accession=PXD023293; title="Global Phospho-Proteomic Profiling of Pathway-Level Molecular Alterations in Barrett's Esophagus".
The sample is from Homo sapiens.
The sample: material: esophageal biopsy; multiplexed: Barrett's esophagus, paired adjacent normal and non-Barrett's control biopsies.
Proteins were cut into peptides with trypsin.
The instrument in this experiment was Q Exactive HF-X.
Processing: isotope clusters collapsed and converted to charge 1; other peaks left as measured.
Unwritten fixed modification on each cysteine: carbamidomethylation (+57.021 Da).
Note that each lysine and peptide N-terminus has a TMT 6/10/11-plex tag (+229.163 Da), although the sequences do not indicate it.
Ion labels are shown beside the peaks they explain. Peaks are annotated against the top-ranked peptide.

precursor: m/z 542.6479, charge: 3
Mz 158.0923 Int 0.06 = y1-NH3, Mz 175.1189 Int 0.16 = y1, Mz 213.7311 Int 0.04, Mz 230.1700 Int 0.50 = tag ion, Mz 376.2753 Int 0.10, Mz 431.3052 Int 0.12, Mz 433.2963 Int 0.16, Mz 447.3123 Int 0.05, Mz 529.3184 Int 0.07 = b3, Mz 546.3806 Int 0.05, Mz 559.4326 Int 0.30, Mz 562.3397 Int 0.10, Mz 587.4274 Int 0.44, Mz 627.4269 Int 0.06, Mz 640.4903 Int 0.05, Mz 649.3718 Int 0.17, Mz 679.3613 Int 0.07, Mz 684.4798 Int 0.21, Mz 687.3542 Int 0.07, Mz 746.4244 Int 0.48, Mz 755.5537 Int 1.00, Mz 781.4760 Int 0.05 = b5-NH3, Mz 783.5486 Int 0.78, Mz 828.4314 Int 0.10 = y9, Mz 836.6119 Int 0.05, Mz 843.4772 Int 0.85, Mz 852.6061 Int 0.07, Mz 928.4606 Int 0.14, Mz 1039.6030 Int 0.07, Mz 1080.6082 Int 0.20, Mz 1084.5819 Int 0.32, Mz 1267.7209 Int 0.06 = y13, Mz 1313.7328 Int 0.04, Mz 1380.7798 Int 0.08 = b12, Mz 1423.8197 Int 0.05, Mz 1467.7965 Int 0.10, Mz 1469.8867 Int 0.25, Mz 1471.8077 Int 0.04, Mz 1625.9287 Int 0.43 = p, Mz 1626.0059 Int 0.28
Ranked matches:
- EVALRPQSVGGGAR, probability 0.90
Theoretical neutral mass: 1624.9212 Da
Protein's organism: Homo sapiens